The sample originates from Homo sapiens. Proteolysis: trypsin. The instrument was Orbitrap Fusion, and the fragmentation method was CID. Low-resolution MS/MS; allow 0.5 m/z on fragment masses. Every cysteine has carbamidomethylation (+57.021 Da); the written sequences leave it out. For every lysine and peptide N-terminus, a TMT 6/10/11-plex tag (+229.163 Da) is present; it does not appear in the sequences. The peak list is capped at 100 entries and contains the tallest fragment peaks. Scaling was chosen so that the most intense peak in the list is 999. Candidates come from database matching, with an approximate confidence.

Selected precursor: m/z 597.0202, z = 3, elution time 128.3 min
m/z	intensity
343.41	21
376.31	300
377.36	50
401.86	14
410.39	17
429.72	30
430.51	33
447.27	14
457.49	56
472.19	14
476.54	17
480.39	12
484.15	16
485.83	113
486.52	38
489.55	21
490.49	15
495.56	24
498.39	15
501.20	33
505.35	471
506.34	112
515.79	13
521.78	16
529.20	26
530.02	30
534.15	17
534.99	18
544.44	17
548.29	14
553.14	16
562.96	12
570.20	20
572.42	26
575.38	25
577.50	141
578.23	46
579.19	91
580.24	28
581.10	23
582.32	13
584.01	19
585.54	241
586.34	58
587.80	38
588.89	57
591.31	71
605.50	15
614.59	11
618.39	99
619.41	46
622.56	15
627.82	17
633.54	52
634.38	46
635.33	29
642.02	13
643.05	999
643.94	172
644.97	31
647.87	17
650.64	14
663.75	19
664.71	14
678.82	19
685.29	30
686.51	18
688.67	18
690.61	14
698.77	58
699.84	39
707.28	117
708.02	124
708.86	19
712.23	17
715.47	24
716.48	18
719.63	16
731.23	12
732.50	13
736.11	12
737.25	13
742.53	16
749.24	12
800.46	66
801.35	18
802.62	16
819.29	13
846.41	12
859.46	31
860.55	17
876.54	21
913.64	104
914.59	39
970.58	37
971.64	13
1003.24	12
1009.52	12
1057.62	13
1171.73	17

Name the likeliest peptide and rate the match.
LQTLDIGSNLEK
Confidence: 99%

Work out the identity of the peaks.
643.05 → b10(2+)
505.35 → y2
376.31 → y1
577.50 → b9-H2O(2+)
707.28 → b11(2+)
485.83 → b7(2+)
506.34 → y2 M+1
913.64 → b6
618.39 → y3
800.46 → b5
457.49 → b6(2+)
377.36 → y1 M+1
619.41 → y3 M+1
914.59 → b6 M+1
970.58 → b7
859.46 → y6-NH3
572.42 → b3
495.56 → y7(2+)
876.54 → y6
801.35 → b5 M+1
860.55 → y6-NH3 M+1
971.64 → b7 M+1

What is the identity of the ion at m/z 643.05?
The peak at m/z 643.05 is assigned to b10(2+), which represents the first 10 residues (LQTLDIGSNL), charge 2+.

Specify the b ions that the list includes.
b3, b5, b6, b7, b10 and b11.

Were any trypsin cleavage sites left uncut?
Missed sites: 0.

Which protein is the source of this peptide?
EH domain-binding protein 1 (EHBP1, Q8NDI1), residues 723 to 734.